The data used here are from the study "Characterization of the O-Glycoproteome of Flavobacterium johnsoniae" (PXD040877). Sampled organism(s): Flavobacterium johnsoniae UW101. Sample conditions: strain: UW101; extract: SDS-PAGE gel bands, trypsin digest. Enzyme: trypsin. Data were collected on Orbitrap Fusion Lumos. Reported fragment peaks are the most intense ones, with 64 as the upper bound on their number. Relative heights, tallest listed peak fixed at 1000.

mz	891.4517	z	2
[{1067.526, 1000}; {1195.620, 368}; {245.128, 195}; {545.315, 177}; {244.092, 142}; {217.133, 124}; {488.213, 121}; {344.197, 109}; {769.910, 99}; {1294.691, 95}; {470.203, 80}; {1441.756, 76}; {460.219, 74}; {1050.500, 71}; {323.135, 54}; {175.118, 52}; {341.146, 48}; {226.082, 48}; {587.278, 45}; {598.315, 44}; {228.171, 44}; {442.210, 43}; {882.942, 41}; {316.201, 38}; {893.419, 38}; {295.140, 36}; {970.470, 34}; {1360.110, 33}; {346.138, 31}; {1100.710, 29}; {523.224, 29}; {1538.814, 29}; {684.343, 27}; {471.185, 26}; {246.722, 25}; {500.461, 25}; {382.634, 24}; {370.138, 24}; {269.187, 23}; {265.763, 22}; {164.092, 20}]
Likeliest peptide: ENPFVKPFYDQNKR, very strong, 99%
Formula: C82H120N22O23
Theoretical neutral mass: 1780.8897 Da
Precursor mass error: -0.5 ppm
Matched intensity: 87%
Bonds covered: 8 of 13
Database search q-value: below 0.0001
Organism: Flavobacterium johnsoniae
Measured neutral mass: 1780.889 Da
Order not shown by the fragments: E1-N2, F8-D10, Q11-K13
Identified fragments: y_1 +R at 175.118 | y_4 +QNK at 545.315 | y_7 +FYD at 970.470 | y_8 +P at 1067.526 | y_9 +K at 1195.620 | y_9^2+ at 598.315 | y_10 +V at 1294.691 | y_11 +F at 1441.756 | y_12 +P at 1538.814 | y_12^2+ at 769.910 | b_2 +EN at 244.092 | b_3 +P at 341.146 | b_4 +F at 488.213 | b_5 +V at 587.278 | y_8-NH3 at 1050.500 | b_2-H2O at 226.082 | b_3-H2O at 323.135 | b_4-H2O at 470.203 | b_4-NH3 at 471.185 | a_4 at 460.219 | precursor-NH3^2+ at 882.942 | int PF-CO at 217.133 | int VK at 228.171 | int PF at 245.128 | int PFV at 344.197